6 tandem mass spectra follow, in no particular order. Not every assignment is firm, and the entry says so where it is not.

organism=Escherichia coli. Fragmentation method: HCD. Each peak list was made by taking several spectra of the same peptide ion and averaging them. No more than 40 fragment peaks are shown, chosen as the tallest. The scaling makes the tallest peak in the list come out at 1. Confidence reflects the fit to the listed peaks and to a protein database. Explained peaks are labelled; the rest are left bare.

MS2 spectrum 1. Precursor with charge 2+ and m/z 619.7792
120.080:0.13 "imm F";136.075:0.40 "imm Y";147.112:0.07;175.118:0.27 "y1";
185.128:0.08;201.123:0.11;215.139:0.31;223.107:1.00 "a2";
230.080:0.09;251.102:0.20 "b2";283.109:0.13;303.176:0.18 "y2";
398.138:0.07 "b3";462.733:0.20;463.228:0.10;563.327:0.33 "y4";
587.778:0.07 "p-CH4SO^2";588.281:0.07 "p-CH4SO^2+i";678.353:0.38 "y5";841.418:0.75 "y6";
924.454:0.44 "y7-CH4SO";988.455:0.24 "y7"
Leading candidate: SYM(ox)YDFIQR (prob. 99%)
Matched intensity: 81% | Protein match: HTH-type transcriptional regulator CysB (cysB, P0A9F3) | Organism: Escherichia coli

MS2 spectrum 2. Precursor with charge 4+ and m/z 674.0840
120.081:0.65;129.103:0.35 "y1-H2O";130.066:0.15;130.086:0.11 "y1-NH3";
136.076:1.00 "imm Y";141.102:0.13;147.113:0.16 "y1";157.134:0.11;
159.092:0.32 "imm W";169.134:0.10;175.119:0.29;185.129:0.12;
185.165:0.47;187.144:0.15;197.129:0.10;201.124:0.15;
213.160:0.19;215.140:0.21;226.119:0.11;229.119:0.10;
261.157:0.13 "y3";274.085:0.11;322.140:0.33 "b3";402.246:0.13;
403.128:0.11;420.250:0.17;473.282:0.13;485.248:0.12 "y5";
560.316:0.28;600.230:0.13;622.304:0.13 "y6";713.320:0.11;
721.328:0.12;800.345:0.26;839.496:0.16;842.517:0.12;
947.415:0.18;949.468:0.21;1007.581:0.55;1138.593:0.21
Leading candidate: TGYVPPQWC(cam)TIEQAIDVIHHSGGK (prob. 90%)
Matched intensity: 31% | Protein match: 5'-3' exoribonuclease Rnm (rnm, P77766) | Organism: Escherichia coli

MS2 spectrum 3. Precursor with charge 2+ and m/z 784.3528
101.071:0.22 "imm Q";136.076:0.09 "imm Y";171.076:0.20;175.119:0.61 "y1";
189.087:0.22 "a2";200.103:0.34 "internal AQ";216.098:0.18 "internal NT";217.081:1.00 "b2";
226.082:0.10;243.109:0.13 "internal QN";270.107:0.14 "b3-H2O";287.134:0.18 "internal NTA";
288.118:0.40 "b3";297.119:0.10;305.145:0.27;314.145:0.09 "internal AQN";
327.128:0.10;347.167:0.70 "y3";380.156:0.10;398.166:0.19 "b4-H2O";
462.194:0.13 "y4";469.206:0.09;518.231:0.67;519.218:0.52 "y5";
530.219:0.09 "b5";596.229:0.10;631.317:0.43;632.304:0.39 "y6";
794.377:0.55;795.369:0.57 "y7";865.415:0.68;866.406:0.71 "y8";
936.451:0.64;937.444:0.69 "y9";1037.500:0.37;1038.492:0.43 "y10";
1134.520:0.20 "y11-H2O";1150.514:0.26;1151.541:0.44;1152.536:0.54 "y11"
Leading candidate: TDAQNTAAYIGN(deam)GDR (prob. 95%)
Matched intensity: 63% | Protein match: Outer membrane porin C (ompC, P06996) | Organism: Escherichia coli

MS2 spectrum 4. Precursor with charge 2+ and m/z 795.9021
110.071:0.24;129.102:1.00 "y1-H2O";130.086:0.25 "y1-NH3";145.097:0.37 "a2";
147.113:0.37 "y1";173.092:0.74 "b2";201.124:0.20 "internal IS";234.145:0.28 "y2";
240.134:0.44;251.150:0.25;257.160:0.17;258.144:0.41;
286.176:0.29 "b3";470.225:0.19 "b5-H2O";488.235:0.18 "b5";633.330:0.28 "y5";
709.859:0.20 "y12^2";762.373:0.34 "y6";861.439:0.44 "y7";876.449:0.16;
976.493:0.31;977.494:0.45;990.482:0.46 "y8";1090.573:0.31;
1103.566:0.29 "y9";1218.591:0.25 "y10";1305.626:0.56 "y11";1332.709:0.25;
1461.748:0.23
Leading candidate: TAISDLEVENRESK (prob. 99%)
Matched intensity: 68% | Protein match: Valine--tRNA ligase (valS, P07118) | Organism: Escherichia coli

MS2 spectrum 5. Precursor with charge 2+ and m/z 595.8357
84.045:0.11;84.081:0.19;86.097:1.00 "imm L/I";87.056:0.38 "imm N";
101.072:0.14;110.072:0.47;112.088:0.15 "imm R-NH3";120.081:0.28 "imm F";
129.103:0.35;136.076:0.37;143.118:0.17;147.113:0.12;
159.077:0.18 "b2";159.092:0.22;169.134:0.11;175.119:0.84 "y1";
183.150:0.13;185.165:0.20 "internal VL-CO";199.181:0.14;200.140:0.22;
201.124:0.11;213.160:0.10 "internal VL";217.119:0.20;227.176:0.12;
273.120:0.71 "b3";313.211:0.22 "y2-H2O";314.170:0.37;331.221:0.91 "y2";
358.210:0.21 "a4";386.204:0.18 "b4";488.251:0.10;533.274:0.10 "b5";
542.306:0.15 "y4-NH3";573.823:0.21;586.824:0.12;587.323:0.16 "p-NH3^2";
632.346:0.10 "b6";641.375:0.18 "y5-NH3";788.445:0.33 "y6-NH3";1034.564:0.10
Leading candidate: TGNIFVLDRR (prob. 99%)
Matched intensity: 61% | Protein match: Quinoprotein glucose dehydrogenase (gcd, P15877) | Organism: Escherichia coli

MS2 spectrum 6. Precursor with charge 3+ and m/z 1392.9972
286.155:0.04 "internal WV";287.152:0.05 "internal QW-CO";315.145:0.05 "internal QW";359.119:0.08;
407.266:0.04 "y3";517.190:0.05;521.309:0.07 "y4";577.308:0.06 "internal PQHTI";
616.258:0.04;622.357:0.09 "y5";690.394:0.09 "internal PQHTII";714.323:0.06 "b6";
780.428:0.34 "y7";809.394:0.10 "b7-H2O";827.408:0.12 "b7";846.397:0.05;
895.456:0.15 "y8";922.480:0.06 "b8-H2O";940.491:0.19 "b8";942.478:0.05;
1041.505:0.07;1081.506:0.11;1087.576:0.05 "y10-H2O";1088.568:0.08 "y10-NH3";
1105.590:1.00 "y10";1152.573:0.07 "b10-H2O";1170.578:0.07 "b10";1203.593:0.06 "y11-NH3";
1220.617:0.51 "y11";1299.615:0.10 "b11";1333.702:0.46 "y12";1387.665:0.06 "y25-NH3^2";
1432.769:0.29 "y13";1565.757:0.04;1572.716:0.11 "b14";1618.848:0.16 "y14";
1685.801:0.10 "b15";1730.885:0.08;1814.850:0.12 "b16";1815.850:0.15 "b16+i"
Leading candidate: SYPQHTIITEESGELEGTDQ(deam)DVQWVIDPLDGTTNFIK (prob. 60%) / SYPQHTIITEESGELEGTDQDVQ(deam)WVIDPLDGTTNFIK (prob. 35%)
Same sequence; the site is what is uncertain.
Protein match: Nus factor SuhB (suhB, P0ADG4) | Organism: Escherichia coli